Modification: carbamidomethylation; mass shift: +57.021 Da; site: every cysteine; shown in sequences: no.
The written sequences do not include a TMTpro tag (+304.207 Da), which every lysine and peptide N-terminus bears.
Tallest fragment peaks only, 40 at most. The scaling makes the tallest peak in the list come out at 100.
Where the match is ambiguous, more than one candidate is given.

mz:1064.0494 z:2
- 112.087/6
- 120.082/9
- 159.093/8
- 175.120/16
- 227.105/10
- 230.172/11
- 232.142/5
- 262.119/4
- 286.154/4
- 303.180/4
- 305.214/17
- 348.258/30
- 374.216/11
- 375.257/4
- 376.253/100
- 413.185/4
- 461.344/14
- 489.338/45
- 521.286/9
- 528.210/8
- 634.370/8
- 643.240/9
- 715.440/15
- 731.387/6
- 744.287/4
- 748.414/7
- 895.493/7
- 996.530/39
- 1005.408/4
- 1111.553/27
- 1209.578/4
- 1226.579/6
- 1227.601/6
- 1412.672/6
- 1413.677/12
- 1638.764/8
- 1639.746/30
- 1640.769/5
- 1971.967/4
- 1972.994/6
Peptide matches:
- ALPEWDDTFNIFAAGR (prob. 0.99)
Modified residues: only the fixed ones
Precursor error: +4.0 ppm
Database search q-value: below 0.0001
Protein match: Rab11 family-interacting protein 5 (Rab11fip5, Q6ZQ33)
Position in protein: 665-680
Taxon: Mus musculus
Residues whose order the peaks leave open: P3-E4, T8-F9
Assigned peaks: 112.087 Imm-R-NH3, 120.082 Imm-F, 159.093 Imm-W, 175.120 y(1), 227.105 int PE, 232.142 y(2), 262.119 int FN, 286.154 y(3)-NH3, 303.180 y(3), 305.214 cleaved tag, 348.258 a(1), 374.216 y(4), 376.253 b(1), 413.185 int PEW, 461.344 a(2), 489.338 b(2), 521.286 y(5), 528.210 int PEWD, 634.370 y(6), 643.240 int PEWDD, 715.440 b(4), 731.387 y(7)-NH3, 744.287 int PEWDDT, 748.414 y(7), 996.530 y(9), 1111.553 y(10), 1226.579 y(11), 1412.672 y(12), 1638.764 y(14)

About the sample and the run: The sample was obtained from Mus musculus. Sample conditions: material: medial prefrontal cortex. Cleavage enzyme: trypsin. Instrument of acquisition: Orbitrap Fusion Lumos.